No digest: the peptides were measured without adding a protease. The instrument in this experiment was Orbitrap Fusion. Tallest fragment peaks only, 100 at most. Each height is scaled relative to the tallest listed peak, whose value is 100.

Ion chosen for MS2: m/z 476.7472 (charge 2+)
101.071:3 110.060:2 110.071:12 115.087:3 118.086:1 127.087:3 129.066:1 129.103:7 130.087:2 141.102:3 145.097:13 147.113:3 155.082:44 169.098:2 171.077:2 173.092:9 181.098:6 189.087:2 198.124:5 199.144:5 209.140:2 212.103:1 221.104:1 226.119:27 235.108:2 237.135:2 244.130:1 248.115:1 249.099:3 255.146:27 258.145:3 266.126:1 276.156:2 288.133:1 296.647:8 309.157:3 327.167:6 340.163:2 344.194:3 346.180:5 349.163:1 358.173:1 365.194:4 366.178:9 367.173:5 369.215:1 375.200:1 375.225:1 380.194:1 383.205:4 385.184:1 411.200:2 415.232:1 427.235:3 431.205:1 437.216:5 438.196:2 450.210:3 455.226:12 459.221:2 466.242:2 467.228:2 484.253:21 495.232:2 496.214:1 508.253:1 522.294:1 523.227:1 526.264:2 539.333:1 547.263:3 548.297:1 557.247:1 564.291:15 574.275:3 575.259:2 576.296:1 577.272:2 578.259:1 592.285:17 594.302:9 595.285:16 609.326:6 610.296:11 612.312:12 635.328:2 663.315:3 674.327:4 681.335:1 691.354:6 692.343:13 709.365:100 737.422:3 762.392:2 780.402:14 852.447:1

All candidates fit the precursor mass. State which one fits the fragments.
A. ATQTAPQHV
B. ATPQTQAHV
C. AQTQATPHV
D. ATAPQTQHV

D

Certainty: near certain, 99%
Fragment assignments: Imm-Q = 101.071 | Imm-H = 110.071 | y1 = 118.086 | AP-CO internal = 141.102 | a2 = 145.097 | b2-H2O = 155.082 | AP internal = 169.098 | b2 = 173.092 | b3-H2O = 226.119 | y2-H2O = 237.135 | b3 = 244.130 | y2 = 255.146 | QH internal = 266.126 | PQT-H2O internal = 309.157 | PQT internal = 327.167 | QTQ-H2O internal = 340.163 | y6-H2O 2+ = 346.180 | TQH-H2O internal = 349.163 | QTQ internal = 358.173 | y3-H2O = 365.194 | y3-NH3 = 366.178 | TQH internal = 367.173 | y3 = 383.205 | PQTQ internal = 455.226 | y4-H2O = 466.242 | y4-NH3 = 467.228 | y4 = 484.253 | QTQH internal = 495.232 | PQTQH internal = 592.285 | y5-H2O = 594.302 | y5-NH3 = 595.285 | y5 = 612.312 | y6-H2O = 691.354 | y6-NH3 = 692.343 | y6 = 709.365 | y7-H2O = 762.392 | y7 = 780.402